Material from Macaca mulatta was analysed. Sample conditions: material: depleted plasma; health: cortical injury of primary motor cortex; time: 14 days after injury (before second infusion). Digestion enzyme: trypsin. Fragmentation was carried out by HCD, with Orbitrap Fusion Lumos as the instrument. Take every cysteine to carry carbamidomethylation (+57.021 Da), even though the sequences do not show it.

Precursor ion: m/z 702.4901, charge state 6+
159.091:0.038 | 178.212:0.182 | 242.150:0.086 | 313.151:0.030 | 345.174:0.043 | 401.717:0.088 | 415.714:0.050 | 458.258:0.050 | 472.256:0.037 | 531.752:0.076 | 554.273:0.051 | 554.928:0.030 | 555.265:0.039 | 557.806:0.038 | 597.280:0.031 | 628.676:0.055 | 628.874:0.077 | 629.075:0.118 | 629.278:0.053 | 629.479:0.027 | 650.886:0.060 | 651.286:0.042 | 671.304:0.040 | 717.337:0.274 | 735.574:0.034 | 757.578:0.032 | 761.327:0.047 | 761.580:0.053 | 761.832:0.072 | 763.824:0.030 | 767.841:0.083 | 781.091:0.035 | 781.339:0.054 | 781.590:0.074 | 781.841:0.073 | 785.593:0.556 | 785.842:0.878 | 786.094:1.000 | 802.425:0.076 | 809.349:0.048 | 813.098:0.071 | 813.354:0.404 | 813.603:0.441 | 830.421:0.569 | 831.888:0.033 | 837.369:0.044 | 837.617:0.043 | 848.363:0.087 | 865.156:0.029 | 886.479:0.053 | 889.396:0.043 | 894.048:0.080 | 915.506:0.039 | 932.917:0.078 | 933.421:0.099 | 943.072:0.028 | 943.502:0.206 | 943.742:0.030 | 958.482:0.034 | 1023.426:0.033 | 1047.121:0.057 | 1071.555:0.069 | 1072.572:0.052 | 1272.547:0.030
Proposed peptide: YRYAYLLQPSQFHGEACNFSDKEVEDCVTNRPCR, 0.90
PTMs: only the fixed ones | Molecular formula: C181H269N53O58S3 | Protein's organism: Macaca mulatta
Ion assignments:
159.091:0.038 (n/a) | 178.212:0.182 (n/a) | 242.150:0.086 (n/a) | 313.151:0.030 (internal QPS) | 345.174:0.043 (n/a) | 401.717:0.088 (n/a) | 415.714:0.050 (b6++) | 458.258:0.050 (n/a) | 472.256:0.037 (b7++) | 531.752:0.076 (y8++) | 554.273:0.051 (b4+) | 554.928:0.030 (y13+++) | 555.265:0.039 (y13+++ iso1) | 557.806:0.038 (n/a) | 597.280:0.031 (internal PSQFH) | 628.676:0.055 (n/a) | 628.874:0.077 (n/a) | 629.075:0.118 (n/a) | 629.278:0.053 (n/a) | 629.479:0.027 (n/a) | 650.886:0.060 (n/a) | 651.286:0.042 (n/a) | 671.304:0.040 (y16+++) | 717.337:0.274 (b5+) | 735.574:0.034 (n/a) | 757.578:0.032 (n/a) | 761.327:0.047 (n/a) | 761.580:0.053 (n/a) | 761.832:0.072 (n/a) | 763.824:0.030 (n/a) | 767.841:0.083 (y12++) | 781.091:0.035 (n/a) | 781.339:0.054 (n/a) | 781.590:0.074 (n/a) | 781.841:0.073 (n/a) | 785.593:0.556 (n/a) | 785.842:0.878 (n/a) | 786.094:1.000 (n/a) | 802.425:0.076 (a6+) | 809.349:0.048 (n/a) | 813.098:0.071 (n/a) | 813.354:0.404 (n/a) | 813.603:0.441 (n/a) | 830.421:0.569 (b6+) | 831.888:0.033 (y13++) | 837.369:0.044 (n/a) | 837.617:0.043 (n/a) | 848.363:0.087 (y21+++) | 865.156:0.029 (n/a) | 886.479:0.053 (n/a) | 889.396:0.043 (y14++) | 894.048:0.080 (y22+++) | 915.506:0.039 (a7+) | 932.917:0.078 (y15++) | 933.421:0.099 (y15++ iso1) | 943.072:0.028 (y23+++) | 943.502:0.206 (b7+) | 943.742:0.030 (n/a) | 958.482:0.034 (n/a) | 1023.426:0.033 (n/a) | 1047.121:0.057 (y26+++) | 1071.555:0.069 (b8+) | 1072.572:0.052 (n/a) | 1272.547:0.030 (n/a)